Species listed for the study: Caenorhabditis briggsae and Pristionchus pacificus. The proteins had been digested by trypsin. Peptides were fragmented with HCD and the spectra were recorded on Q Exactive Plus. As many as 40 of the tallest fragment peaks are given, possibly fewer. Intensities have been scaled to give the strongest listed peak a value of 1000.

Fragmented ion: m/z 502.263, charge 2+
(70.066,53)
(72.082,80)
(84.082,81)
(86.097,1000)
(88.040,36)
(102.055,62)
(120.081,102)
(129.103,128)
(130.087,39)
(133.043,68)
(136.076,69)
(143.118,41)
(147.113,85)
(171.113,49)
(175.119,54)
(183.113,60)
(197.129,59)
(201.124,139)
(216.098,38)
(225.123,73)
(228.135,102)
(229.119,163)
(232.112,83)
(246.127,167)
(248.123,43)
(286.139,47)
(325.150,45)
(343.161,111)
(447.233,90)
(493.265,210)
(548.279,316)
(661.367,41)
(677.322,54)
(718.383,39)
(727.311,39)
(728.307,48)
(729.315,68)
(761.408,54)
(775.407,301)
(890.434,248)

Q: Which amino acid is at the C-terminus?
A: It is arginine (R).

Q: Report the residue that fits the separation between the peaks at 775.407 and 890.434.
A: The observed gap, 115.027, agrees with the residue mass of aspartate (D), 115.027.

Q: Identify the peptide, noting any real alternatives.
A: IDGGITGQSR, 99%

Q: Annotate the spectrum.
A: 86.097: immonium L/I, 88.040: immonium D, 143.118: int GI-CO, 171.113: int GI, 175.119: y1, 201.124: a2, 216.098: int QS, 228.135: int GGI, 229.119: b2, 286.139: b3, 325.150: b4-H2O, 343.161: b4, 447.233: y4, 548.279: y5, 661.367: y6, 718.383: y7, 775.407: y8, 890.434: y9

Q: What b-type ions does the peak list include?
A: b2, b3 and b4.

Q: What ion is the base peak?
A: The signal at m/z 86.097 corresponds to immonium L/I, namely the immonium ion of leucine or isoleucine.

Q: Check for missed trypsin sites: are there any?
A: It has none.

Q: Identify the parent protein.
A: Chd-3 (WBGene00283833, A0A2A6D437, Pristionchus pacificus), residues 981 to 990.